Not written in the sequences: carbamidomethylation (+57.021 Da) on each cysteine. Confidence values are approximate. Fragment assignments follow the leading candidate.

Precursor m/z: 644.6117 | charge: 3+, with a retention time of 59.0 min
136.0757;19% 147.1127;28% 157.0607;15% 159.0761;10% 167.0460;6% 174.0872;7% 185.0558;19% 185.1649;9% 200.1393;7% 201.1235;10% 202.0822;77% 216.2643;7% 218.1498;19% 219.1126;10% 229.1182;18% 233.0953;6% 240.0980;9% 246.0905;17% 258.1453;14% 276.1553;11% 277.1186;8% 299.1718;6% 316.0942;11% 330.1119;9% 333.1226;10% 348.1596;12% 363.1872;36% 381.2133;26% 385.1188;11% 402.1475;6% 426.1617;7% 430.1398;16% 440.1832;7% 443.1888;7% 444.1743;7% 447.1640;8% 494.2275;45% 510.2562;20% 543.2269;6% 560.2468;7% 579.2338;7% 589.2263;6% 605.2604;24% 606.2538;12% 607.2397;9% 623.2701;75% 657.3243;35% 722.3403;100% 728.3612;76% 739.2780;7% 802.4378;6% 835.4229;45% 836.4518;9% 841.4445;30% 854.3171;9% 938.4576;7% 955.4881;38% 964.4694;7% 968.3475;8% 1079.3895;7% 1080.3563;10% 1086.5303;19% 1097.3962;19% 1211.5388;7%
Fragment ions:
136.0757  Y immonium
147.1127  y1
159.0761  b2
201.1235  internal VE-CO
229.1182  internal VE
258.1453  y2-H2O
276.1553  y2
363.1872  y3
443.1888  b5-H2O
444.1743  b5-NH3
494.2275  y4
605.2604  y5-H2O
606.2538  b6-H2O
607.2397  b6-NH3
623.2701  y5
722.3403  y6
835.4229  y7
854.3171  b8
964.4694  y8
1079.3895  b10-H2O
1097.3962  b10
Call: TGTSNYDDNELVEMSEK
Confidence: 0.99
Alternatives: none
Molecular formula: C78H122N20O35S
Monoisotopic mass: 1930.8102 Da
Intensity explained: 45%
Bond coverage: 10 of 16
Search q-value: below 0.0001
Source protein: Penicillin-binding protein PBP1A (pbp1a, A0AAX1K0V0)
Position in protein: 588-604
Protein's organism: Streptococcus mutans
Looks chimeric with: SNMNIAFEYAK/2 at m/z 644.30, with b2 202.0822, y2 218.1498, b3 333.1226, y3 381.2133, b4 447.1640, y4 510.2562, b5 560.2468, y5 657.3243, y6 728.3612, y7 841.4445, y8 955.4881, y9 1086.5303

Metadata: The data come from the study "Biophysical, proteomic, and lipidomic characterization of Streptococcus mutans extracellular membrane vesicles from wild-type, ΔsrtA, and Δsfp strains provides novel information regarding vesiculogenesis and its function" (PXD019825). Derived from Streptococcus mutans serotype C. Experimental condition: material: cytoplasmic membrane; medium: Terleckyj defined medium; genotype: srtA deletion. enzyme=trypsin. The instrument was Q Exactive HF.